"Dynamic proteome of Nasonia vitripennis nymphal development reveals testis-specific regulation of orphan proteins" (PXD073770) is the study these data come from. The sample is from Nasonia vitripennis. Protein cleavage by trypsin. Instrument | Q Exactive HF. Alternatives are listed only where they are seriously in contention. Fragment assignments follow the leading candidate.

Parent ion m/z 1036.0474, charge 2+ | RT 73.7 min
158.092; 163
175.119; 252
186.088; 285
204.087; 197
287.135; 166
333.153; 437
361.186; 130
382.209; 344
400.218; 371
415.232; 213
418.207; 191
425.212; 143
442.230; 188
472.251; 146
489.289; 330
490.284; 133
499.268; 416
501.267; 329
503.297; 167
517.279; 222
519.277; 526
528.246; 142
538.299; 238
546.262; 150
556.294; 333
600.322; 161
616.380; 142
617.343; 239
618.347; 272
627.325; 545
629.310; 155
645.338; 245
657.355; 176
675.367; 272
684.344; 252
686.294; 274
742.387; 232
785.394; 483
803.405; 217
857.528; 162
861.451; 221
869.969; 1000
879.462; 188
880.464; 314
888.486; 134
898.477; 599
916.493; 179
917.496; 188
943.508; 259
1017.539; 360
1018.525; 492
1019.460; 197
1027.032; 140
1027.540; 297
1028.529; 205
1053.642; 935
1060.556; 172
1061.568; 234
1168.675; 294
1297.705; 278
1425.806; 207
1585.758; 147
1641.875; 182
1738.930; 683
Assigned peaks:
  175.119 y1
  503.297 y4
  616.380 y5
  857.528 y7
  1053.642 y9
  1168.675 y10
  1297.705 y11
  1425.806 y12
  1641.875 y14
  1738.930 y15
  869.969 y15++
  943.508 y16++
  186.088 b2
  333.153 b3
  898.477 b16++
  861.451 y15-NH3++
  158.092 a2
  1027.032 parent-H2O++
  1027.540 parent-NH3++
  442.230 internal-PSEK
  686.294 internal-PSEKED
ID: NAFPSEKEDPVQLLNLTR, 99%
Mods: none
Calculated monoisotopic mass: 2070.0746 Da
Mass error: +2.7 ppm
Matched intensity: 40%
Bonds covered: 12 of 17
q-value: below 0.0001
Protein's organism: Nasonia vitripennis
Precursor neutral mass: 2070.080 Da